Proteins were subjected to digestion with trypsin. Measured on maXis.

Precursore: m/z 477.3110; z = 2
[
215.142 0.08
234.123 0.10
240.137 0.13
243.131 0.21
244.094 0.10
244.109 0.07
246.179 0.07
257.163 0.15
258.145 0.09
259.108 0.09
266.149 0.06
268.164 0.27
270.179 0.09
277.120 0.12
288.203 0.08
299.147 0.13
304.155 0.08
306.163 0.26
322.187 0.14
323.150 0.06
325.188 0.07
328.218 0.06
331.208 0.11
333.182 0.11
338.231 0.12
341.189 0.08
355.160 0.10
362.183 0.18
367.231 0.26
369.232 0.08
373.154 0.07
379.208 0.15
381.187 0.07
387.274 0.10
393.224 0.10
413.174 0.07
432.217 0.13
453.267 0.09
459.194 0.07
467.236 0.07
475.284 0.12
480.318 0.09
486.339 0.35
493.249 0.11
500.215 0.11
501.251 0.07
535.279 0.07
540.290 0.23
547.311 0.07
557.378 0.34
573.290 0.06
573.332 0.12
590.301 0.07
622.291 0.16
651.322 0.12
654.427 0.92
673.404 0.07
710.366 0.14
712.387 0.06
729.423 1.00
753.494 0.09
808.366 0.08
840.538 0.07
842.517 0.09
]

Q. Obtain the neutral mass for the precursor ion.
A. 952.607 Da, i.e. (m/z − 1.00728) × 2.

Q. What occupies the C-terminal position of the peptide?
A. It is arginine (R).

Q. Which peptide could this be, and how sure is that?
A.
* LSVPAVVIR	99%

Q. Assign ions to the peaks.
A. y6 = 654.427, y4 = 486.339, y5 = 557.378, int(VPA) = 268.164, int(VPAV) = 367.231, y3 = 387.274, int(AVV) = 270.179, y7 = 753.494, int(PAVVI) = 480.318, y2 = 288.203, y8 = 840.538